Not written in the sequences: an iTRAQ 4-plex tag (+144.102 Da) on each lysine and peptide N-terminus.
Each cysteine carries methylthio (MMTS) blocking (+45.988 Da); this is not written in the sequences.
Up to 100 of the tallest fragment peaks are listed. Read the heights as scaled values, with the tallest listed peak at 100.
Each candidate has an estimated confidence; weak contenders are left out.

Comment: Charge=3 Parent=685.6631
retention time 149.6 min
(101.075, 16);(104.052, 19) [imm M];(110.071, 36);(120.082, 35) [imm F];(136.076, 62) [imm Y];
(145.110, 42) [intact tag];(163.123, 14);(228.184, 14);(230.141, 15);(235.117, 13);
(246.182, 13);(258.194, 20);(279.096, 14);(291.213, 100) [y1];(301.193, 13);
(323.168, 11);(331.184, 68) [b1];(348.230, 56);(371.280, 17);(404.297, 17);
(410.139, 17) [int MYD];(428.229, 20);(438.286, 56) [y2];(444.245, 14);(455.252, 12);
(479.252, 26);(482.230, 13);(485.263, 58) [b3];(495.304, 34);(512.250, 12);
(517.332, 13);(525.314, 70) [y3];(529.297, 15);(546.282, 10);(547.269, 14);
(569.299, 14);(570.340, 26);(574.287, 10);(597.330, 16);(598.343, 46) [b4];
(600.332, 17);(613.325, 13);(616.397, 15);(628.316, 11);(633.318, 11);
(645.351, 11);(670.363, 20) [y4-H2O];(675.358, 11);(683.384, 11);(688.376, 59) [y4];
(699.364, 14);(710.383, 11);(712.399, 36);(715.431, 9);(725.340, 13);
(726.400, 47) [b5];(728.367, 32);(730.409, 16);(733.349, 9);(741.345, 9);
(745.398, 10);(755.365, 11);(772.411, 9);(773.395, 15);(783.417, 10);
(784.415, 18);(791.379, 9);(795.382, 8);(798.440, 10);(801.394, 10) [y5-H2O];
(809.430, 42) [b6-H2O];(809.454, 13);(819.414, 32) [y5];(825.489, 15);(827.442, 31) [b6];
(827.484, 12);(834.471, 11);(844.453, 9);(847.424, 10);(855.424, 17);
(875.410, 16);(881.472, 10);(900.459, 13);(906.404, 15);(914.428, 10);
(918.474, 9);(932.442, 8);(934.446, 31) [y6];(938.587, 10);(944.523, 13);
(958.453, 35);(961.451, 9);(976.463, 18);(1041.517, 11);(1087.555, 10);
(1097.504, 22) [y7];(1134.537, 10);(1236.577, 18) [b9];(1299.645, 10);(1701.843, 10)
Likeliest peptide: WPGLQTMYDMYSFK (confidence 99%)
PTMs: only the fixed ones
Chemical formula: C91[13C]6H139N19[15N]2O24S2
Calculated monoisotopic mass: 2053.9885 Da
Bond coverage: 12 of 13
Source protein: Ubiquinone/menaquinone biosynthesis C-methyltransferase UbiE (ubiE, A0A2W1KLH6)
Residues: 185-198
Organism: Acidithiobacillus ferrooxidans
Observed mass: 2053.967 Da
Residues the ladder does not order: P2-G3

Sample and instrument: Sample from Acidithiobacillus ferrooxidans ATCC 53993. The sample: strain: ATCC 53993; material: cells; itraq mix: control (114), adapted to 100 mM CdSO4 (115), 60 min shock in 75 mM CdSO4 (116). Digestion protease: trypsin. The mass spectrometer was TripleTOF 5600.